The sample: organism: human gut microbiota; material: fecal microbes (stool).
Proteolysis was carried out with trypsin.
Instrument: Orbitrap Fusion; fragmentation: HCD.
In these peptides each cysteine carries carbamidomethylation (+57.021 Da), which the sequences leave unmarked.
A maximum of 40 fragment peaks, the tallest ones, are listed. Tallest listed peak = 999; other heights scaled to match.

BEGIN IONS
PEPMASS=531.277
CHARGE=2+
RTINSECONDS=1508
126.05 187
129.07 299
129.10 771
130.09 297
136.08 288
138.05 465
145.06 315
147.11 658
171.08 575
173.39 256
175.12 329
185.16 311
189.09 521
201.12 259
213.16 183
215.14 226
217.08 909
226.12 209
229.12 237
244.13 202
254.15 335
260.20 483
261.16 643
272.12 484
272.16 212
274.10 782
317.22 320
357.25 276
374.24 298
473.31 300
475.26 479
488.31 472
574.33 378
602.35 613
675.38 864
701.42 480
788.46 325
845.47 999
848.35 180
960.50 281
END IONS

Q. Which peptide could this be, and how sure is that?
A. TDGSVEVINK
Certainty: very high, 99%
Other contenders: none

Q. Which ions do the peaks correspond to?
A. y(1) +K 147.11, y(2) +N 261.16, y(3) +I 374.24, y(4) +V 473.31, y(5) +E 602.35, y(6) +V 701.42, y(7) +S 788.46, y(8) +G 845.47, y(9) +D 960.50, b(2) +TD 217.08, b(3) +G 274.10, y(1)-H2O 129.10, y(1)-NH3 130.09, y(2)-NH3 244.13, a(2) 189.09, GS internal 145.06, VI-CO internal 185.16, VE-CO internal 201.12, VI internal 213.16, VE internal 229.12

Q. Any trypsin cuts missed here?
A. Missed sites: 0.

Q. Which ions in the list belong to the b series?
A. b2 and b3.

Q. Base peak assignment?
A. At m/z 845.47 the ion is y(8), which denotes the last 8 residues (GSVEVINK), charge 1+.

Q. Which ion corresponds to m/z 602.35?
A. m/z 602.35, ion y(5), the last 5 residues (EVINK), charge 1+.